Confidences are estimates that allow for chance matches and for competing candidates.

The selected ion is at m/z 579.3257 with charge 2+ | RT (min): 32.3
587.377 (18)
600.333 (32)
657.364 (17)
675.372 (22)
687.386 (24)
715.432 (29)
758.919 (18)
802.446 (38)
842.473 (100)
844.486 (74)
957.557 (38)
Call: AEIEQVELVK
Certainty: highly likely, 90%
Molecular formula: C51H88N12O18
Calculated monoisotopic mass: 1156.6340 Da
Precursor error: +2.5 ppm
Backbone bonds with an ion: 4 of 9
Fragment ions: y5 (587.38), y6 (715.43), y7 (844.49), y8 (957.56)

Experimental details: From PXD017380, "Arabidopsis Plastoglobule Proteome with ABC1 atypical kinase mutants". Organism(s): Arabidopsis thaliana. Conditions of this sample: strain: Col-0; time: 2.5 weeks growth; medium: soil, 16 hour photoperiod. Protease used: trypsin. MS/MS acquired on Q Exactive.